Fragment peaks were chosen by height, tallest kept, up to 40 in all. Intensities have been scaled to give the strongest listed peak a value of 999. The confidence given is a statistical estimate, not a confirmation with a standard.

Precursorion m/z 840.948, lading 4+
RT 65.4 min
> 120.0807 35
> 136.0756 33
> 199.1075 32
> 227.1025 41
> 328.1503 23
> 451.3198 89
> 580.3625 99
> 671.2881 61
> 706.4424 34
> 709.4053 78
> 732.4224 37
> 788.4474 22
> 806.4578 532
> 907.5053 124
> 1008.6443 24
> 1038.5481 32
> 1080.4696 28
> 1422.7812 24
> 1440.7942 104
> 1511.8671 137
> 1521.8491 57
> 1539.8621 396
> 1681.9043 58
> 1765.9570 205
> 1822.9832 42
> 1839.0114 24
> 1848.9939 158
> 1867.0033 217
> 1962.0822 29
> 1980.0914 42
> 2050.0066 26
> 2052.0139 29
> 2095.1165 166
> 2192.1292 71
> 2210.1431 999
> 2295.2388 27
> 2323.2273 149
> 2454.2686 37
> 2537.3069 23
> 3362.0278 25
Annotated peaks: y1 +K[TMTpro] (451.3198) | y2 +E (580.3625) | y3 +E (709.4053) | y4 +P (806.4578) | y5 +T (907.5053) | y6 +M (1038.5481) | b3 +[TMTpro]-K[TMTpro]RD (1008.6443) | b7 (1440.7942) | b8 +V (1539.8621) | b10 +PE (1765.9570) | b11 +T (1867.0033) | b12 +I (1980.0914) | b13 +D (2095.1165) | b14 +D (2210.1431) | b15 +L (2323.2273) | b16 +M (2454.2686) | y4-H2O (788.4474) | b7-H2O (1422.7812) | b8-H2O (1521.8491) | b11-H2O (1848.9939) | b12-H2O (1962.0822) | b14-H2O (2192.1292) | b17-H2O (2537.3069) | a8 (1511.8671) | a11 (1839.0114) | a15 (2295.2388) | int(TP) (199.1075) | int(PE) (227.1025) | int(PET) (328.1503) | int(PETIDD) (671.2881)
Rank 1: [TMTpro]-K[TMTpro]RDEESSVPETIDDLMTPEEK[TMTpro]
Probability: 0.99
Molecular formula: C125[13C]21H241N29[15N]6O51S; Explained intensity: 92%; Backbone bonds with an ion: 14 of 20

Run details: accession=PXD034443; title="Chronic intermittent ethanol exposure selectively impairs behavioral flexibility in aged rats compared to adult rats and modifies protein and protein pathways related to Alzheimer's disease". Sample: Rattus norvegicus. Recorded for this sample: material: hippocampus; time: aged (70 weeks old at start); tmt mix: ethanol gavage and water gavage rats; fraction: 17. Digestion enzyme: trypsin. What were the spectra measured on? Q Exactive HF.